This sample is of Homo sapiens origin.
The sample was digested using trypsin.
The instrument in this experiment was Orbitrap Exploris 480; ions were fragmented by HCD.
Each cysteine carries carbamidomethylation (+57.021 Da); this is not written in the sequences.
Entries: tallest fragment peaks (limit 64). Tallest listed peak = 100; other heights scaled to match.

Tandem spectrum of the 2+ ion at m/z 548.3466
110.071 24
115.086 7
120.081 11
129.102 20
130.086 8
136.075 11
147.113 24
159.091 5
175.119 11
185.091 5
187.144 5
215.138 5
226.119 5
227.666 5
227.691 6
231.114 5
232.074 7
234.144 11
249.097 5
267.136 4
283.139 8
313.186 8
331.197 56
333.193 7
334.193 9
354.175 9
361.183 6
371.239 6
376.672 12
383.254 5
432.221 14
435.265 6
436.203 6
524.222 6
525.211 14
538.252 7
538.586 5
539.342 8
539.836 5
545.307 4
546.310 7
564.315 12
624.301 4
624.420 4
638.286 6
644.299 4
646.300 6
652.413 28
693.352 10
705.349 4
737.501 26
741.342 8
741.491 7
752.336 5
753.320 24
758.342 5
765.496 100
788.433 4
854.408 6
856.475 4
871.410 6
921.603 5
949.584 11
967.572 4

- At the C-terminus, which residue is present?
  It is lysine (K).

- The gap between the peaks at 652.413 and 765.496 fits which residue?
  Spacing 113.083 -> leucine or isoleucine (L/I), residue mass 113.084.

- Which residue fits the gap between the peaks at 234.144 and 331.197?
  The gap is 97.053, which matches proline (P), residue mass 97.053.

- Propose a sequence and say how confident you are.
  TIRPLALPSK - very strong

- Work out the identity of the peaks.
    129.102 y1-H2O
  130.086 y1-NH3
  147.113 y1
  185.091 PS internal
  187.144 a2
  215.138 b2
  234.144 y2
  313.186 y3-H2O
  331.197 y3
  371.239 b3
  383.254 b7²⁺
  539.342 prec-H2O²⁺
  539.836 prec-NH3²⁺
  624.420 a6
  652.413 b6
  737.501 a7
  765.496 b7
  949.584 b9